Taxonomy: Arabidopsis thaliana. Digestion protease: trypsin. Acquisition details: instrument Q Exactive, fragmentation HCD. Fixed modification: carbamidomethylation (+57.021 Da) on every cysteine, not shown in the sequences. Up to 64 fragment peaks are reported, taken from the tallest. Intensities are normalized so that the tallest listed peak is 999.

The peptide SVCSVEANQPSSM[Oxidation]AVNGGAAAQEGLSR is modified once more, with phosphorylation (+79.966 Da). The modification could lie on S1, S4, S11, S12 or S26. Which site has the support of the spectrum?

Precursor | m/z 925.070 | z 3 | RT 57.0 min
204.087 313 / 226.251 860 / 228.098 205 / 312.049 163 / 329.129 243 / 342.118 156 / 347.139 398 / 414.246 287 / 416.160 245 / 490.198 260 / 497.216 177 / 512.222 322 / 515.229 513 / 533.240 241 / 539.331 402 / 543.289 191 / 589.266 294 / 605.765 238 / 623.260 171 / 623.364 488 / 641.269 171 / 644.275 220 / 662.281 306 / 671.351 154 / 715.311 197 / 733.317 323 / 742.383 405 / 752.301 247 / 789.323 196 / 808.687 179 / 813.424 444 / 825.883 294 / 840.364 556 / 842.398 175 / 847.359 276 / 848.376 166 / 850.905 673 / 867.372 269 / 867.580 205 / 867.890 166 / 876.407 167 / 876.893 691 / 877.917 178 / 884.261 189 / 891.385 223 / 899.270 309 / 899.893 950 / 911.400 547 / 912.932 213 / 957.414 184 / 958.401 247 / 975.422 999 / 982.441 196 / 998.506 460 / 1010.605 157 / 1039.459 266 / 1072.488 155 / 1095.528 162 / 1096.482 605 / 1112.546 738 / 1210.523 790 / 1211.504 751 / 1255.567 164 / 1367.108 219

Site: S26. Peptide: SVCSVEANQPSSM[Oxidation]AVNGGAAAQEGLS[Phospho]R. Localization to S26 is in line with y7 at 840.364, y11 at 1096.482 and y12 at 1210.523; localization to S12 is not. A modification at S26 accounts for y7 at 840.364, y11 at 1096.482 and y12 at 1210.523, whereas one at S11 does not. Localization to S26 is in line with y18^2 at 899.893, b9 at 975.422 and y12 at 1210.523; localization to S4 is not.

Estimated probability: 99%
Peak identities:
| m/z | ion |
|---|---|
| 975.42 | b9 |
| 899.89 | y18^2 |
| 1210.52 | y12 |
| 1112.55 | y12-H3PO4 |
| 850.91 | y18-H3PO4^2 |
| 1096.48 | y11 |
| 840.36 | y7 |
| 911.40 | y8 |
| 515.23 | b5-H2O |
| 998.51 | y11-H3PO4 |
| 813.42 | y8-H3PO4 |
| 742.38 | y7-H3PO4 |
| 347.14 | b3 |
| 733.32 | b7 |
| 512.22 | y4 |
| 662.28 | b6 |
| 589.27 | int PSSM[Oxidation]AV |
| 414.25 | y4-H3PO4 |
| 847.36 | b8 |
| 1039.46 | y10 |
| 490.20 | int PSSM[Oxidation]A |
| 752.30 | y6-NH3 |
| 958.40 | b9-NH3 |
| 416.16 | b4-H2O |
| 329.13 | b3-H2O |
| 533.24 | b5 |
| 605.77 | y12^2 |
| 891.39 | y18-NH3^2 |
| 644.28 | b6-H2O |
| 715.31 | b7-H2O |
| 982.44 | y9 |
| 543.29 | y5-H3PO4 |
| 957.41 | b9-H2O |
| 623.26 | y5-H2O |
| 641.27 | y5 |
| 867.89 | y18-CH4SO^2 |
| 342.12 | y2 |
| 671.35 | y6-H3PO4 |